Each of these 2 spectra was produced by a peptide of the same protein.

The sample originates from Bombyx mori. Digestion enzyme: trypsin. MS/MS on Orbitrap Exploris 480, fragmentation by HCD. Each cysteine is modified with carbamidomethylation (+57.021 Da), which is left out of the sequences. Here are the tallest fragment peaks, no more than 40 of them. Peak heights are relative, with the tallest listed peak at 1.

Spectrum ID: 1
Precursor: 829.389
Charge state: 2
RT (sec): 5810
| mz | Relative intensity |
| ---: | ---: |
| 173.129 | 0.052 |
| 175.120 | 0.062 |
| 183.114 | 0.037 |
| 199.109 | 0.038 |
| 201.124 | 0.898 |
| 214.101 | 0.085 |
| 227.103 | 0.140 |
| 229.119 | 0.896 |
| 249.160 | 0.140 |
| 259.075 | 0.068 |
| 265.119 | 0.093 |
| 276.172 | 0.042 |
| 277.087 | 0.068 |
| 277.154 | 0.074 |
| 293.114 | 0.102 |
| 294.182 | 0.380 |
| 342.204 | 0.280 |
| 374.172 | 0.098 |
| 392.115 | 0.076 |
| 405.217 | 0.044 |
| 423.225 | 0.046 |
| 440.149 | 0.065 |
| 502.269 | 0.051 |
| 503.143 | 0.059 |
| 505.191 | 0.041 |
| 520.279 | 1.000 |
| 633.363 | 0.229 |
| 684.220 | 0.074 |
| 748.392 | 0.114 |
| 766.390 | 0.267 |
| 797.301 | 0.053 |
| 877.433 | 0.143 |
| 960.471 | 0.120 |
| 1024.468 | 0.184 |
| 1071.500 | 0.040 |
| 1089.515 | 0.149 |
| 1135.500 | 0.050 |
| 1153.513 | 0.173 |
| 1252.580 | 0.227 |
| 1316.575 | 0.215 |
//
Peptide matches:
1) DLIYEM(ox)EDLPEFK, probability 0.99
Ions assigned:
199.109: internal-PE-CO
201.124: a2+
227.103: internal-PE
229.119: b2+
259.075: internal-EM(ox)-H2O
265.119: internal-YE-CO
276.172: y2-H2O+
277.087: internal-EM(ox)
277.154: y2-NH3+
293.114: internal-YE
294.182: y2+
342.204: b3+
374.172: internal-PEF
392.115: internal-M(ox)ED
405.217: y3-H2O+
423.225: y3+
440.149: internal-YEM(ox)
502.269: y4-H2O+
520.279: y4+
633.363: y5+
748.392: y6+
877.433: y7+
960.471: y8-CH4SO+
1024.468: y8+
1089.515: y9-CH4SO+
1135.500: y9-H2O+
1153.513: y9+
1252.580: y10-CH4SO+
1316.575: y10+

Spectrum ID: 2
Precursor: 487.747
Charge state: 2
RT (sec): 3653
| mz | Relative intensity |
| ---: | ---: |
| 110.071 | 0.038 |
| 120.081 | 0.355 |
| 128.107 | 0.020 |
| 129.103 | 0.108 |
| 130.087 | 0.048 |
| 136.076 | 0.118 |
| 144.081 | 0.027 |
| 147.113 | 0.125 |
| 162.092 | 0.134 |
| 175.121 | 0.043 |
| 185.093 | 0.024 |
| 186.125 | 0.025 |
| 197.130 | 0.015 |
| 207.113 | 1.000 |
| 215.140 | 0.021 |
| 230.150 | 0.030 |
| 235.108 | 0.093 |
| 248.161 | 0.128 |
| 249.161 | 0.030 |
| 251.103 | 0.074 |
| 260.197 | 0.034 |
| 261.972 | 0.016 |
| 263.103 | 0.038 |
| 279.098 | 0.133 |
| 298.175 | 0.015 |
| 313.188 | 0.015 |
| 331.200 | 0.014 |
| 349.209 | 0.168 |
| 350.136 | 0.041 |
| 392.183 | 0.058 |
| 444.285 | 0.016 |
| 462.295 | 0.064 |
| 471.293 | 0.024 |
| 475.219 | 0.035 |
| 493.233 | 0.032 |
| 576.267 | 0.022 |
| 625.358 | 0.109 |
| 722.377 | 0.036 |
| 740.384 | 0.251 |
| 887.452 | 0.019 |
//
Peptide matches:
1) SFDYLTTK, probability 0.99
Ions assigned:
120.081: immonium F
129.103: y1-H2O+
130.087: y1-NH3+
136.076: immonium Y
147.113: y1+
197.130: internal-LT-H2O
207.113: a2+
215.140: internal-LT
230.150: y2-H2O+
235.108: b2+
248.161: y2+
251.103: internal-DY-CO
263.103: internal-FD
279.098: internal-DY
331.200: y3-H2O+
349.209: y3+
350.136: b3+
392.183: internal-DYL
444.285: y4-H2O+
462.295: y4+
493.233: internal-DYLT
625.358: y5+
722.377: y6-H2O+
740.384: y6+
887.452: y7+

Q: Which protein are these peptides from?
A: Uncharacterized protein (A0A8R2RBG7).

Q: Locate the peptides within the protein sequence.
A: SFDYLTTK (59-66), DLIYEMEDLPEFK (70-82).

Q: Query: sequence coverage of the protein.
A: 21 of 421 residues covered (5%).